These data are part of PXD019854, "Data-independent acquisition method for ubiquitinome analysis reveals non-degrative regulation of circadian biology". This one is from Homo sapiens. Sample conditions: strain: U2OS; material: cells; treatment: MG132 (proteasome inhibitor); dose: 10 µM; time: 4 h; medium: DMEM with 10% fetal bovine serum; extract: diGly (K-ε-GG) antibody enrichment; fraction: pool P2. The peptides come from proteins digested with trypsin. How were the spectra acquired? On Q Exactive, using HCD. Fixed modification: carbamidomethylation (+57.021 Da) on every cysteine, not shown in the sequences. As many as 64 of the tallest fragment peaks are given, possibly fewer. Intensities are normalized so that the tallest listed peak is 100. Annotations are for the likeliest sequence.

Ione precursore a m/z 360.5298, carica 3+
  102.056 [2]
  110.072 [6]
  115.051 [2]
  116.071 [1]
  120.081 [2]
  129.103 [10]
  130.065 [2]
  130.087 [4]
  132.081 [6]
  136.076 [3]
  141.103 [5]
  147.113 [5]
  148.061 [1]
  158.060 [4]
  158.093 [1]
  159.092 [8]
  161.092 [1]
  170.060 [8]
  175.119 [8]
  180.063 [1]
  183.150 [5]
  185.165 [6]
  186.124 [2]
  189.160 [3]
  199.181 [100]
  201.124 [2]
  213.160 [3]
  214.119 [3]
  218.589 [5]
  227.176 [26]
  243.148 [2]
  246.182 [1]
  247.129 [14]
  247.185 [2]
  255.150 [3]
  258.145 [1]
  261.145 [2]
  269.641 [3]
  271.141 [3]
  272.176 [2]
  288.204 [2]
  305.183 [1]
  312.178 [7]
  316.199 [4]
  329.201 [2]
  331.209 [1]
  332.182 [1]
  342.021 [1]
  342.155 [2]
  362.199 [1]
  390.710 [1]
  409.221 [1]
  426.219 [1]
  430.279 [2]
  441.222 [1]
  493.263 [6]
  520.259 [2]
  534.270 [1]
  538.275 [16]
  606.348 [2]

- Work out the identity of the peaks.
  175.119 y1 +R; 312.178 y2 +H; 441.222 y3 +E; 538.275 y4 +P; 269.641 y4++; 390.710 y5++ +K(gg); 158.093 y1-NH3; 520.259 y4-H2O; 272.176 a2; 102.056 imm. E; 110.072 imm. H; 159.092 imm. W

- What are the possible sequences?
  WLK(gg)PEHR
Match probability: 0.99